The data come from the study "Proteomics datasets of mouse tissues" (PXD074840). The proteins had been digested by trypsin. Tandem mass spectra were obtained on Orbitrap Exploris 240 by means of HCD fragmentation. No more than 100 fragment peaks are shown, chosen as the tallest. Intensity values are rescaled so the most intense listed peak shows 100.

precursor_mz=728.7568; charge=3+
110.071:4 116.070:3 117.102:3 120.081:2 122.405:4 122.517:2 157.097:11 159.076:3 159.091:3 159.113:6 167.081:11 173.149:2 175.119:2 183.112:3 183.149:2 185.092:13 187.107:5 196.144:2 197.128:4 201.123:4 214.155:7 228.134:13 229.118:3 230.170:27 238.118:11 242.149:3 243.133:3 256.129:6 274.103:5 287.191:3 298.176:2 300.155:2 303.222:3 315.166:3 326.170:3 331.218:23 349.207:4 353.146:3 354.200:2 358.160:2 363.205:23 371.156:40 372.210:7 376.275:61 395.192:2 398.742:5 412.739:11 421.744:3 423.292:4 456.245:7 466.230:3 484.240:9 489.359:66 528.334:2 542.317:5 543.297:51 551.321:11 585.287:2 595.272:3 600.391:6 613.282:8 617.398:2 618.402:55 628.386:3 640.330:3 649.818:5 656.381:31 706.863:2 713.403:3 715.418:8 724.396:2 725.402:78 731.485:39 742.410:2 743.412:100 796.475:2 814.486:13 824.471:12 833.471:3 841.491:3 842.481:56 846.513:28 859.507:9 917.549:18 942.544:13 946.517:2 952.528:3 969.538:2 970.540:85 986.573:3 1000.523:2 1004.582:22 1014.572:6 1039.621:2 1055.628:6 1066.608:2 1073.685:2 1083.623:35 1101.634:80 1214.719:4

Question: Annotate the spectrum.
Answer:
ion	m/z
y1	376.275
y2	489.359
y3	618.402
y4	731.485
y5	846.513
y6	917.549
y7	1004.582
y8	1101.634
y8++	551.321
y9	1214.719
b1	331.218
b3	543.297
b4	656.381
b5	743.412
b6	842.481
b7	970.540
b8	1083.623
y3-H2O	600.391
y7-H2O	986.573
y8-H2O++	542.317
b5-H2O	725.402
b6-H2O	824.471
b7-H2O	952.528
a1	303.222
a4	628.386
a5	715.418
a6	814.486
a7	942.544
a8	1055.628
int PS-CO	157.097
int SA	159.076
int SV-CO	159.113
int PS-H2O	167.081
int LS-H2O	183.112
int PS	185.092
int SV	187.107
int LS	201.123
int QL-CO	214.155
int VQ	228.134
int DL	229.118
int PSA-H2O	238.118
int QL	242.149
int LE	243.133
int PSA	256.129
int SAD	274.103
int LPS	298.176
int ADL	300.155
int SVQ	315.166
int PDL	326.170
int DLE	358.160
int PSAD	371.156
int PSADL	484.240
int PSADLE	613.282
int PDLSVQ	640.330
tag ion	230.170

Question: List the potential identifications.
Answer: (tmt)-TPDLSVQLPSADLELK(tmt) - 0.99